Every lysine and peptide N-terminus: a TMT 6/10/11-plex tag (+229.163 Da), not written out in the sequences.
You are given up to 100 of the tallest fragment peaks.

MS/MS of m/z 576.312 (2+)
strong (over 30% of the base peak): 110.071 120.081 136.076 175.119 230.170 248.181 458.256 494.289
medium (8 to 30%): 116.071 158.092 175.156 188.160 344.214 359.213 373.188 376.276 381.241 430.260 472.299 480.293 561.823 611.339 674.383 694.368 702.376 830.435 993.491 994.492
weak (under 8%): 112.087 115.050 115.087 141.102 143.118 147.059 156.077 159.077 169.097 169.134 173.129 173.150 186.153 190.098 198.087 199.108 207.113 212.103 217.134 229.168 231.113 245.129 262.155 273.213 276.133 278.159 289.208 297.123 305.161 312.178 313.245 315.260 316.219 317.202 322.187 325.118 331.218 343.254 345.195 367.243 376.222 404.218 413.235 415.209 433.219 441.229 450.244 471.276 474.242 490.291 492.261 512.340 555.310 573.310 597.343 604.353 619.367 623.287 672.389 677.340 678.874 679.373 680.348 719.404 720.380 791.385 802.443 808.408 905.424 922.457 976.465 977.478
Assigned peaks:
y1 +R	175.119
y2 +F	322.187
y3 +Q	450.244
y5 +PF	694.368
y6 +N	808.408
b1 +N	344.214
b2 +N	458.256
b3 +P	555.310
b4 +F	702.376
b5 +Q	830.435
y1-NH3	158.092
y2-NH3	305.161
y3-NH3	433.219
y5-NH3	677.340
y6-NH3	791.385
b2-NH3	441.229
a1	316.219
a2	430.260
a4	674.383
a5	802.443
PFQ internal	373.188
immonium R-NH3	112.087
immonium F	120.081
intact tag	230.170
Ranking: {"NNPFQFR": "high"}
Modifications: only the fixed ones
Molecular formula: C50[13C]4H79N14[15N]O13
Monoisotopic mass: 1150.6086 Da
Intensity explained: 41%
Backbone bonds with an ion: 6 of 6
Precursor neutral mass: 1150.609 Da
Order taken from the database: none

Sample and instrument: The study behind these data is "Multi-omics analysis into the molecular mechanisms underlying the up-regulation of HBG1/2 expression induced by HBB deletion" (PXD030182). The sample was obtained from Homo sapiens. Conditions of this sample: strain: HUDEP2; material: cells; mixed conditions: wild type and HBB knockout. enzyme=trypsin. Fragmentation was carried out by HCD, with LTQ Orbitrap as the instrument.